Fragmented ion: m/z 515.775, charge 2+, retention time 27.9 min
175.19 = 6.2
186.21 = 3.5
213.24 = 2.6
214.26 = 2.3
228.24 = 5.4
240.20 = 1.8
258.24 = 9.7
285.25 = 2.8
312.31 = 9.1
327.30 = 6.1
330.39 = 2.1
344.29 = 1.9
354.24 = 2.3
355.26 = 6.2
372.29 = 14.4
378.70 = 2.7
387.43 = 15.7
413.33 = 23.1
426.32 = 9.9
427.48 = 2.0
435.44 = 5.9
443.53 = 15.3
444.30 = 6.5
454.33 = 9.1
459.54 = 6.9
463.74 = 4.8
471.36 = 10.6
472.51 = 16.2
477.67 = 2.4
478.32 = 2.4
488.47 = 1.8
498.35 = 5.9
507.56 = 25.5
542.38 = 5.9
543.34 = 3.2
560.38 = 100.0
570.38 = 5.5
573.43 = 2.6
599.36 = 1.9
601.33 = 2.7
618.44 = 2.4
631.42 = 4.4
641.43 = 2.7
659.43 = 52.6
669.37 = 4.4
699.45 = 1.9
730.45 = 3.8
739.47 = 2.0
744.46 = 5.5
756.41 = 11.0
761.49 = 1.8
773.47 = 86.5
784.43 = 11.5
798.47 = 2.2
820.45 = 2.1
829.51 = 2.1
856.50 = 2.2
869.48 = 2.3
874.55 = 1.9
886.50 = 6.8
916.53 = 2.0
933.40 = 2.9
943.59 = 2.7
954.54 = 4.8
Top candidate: SGLNVFTHR
P(correct): 0.99
Chemical formula: C45H71N15O13
Calculated mass: 1029.5356 Da
Explained intensity: 69%
Backbone bonds with an ion: 8 of 8
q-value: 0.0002
Order not fixed by the main ion series: none
Assigned peaks: 175.19 y1, 312.31 y2, 413.33 y3, 560.38 y4, 659.43 y5, 330.39 y5^2+, 773.47 y6, 387.43 y6^2+, 886.50 y7, 943.59 y8, 472.51 y8^2+, 258.24 b3, 372.29 b4, 471.36 b5, 618.44 b6, 856.50 b8, 542.38 y4-H2O, 641.43 y5-H2O, 756.41 y6-NH3, 869.48 y7-NH3, 240.20 b3-H2O, 354.24 b4-H2O, 355.26 b4-NH3, 454.33 b5-NH3, 601.33 b6-NH3

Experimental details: Protein digestion was performed with trypsin. The experiment used Orbitrap Fusion Lumos as its mass spectrometer. Fragments were measured at unit resolution, so match them within 0.5 m/z.